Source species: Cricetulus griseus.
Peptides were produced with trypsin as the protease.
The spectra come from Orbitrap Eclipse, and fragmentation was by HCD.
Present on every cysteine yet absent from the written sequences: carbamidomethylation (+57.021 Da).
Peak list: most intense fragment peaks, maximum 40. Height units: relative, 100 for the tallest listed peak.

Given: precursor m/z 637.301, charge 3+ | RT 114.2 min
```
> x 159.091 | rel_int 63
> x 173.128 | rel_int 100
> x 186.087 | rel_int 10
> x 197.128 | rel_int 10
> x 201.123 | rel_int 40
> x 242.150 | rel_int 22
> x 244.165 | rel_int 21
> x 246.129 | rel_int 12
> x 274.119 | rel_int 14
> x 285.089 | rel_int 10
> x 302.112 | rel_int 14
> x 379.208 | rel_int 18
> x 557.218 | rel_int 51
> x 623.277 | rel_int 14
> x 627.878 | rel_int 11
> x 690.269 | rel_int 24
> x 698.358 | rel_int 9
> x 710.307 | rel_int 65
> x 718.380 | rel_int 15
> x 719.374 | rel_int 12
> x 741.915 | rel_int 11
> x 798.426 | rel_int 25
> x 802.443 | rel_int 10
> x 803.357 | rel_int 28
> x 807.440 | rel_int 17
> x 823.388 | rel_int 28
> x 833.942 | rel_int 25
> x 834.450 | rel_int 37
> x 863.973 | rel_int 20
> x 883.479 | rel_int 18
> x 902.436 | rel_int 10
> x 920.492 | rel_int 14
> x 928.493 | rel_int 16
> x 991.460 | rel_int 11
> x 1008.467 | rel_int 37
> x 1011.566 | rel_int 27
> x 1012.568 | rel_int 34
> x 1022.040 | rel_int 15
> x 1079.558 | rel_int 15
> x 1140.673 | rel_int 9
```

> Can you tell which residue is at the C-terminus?
The residue is arginine (R).

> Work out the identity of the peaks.
379.208	y3
623.277	y5
710.307	y6
823.388	y7
1008.467	y9
274.119	b2
690.269	b6
803.357	b7
902.436	b8
991.460	y9-NH3
246.129	a2

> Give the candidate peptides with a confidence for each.
CLSEAELVGQLSEDFGR (confident)

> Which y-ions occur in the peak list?
y3, y5, y6, y7 and y9.

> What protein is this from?
Calpastatin (Cast, A0A9J7FIS5), residues 445 to 461 (not unique: other genes encoding it, 1).

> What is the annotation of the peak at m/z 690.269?
m/z 690.269 = b6; the first 6 residues (CLSEAE), charge 1+.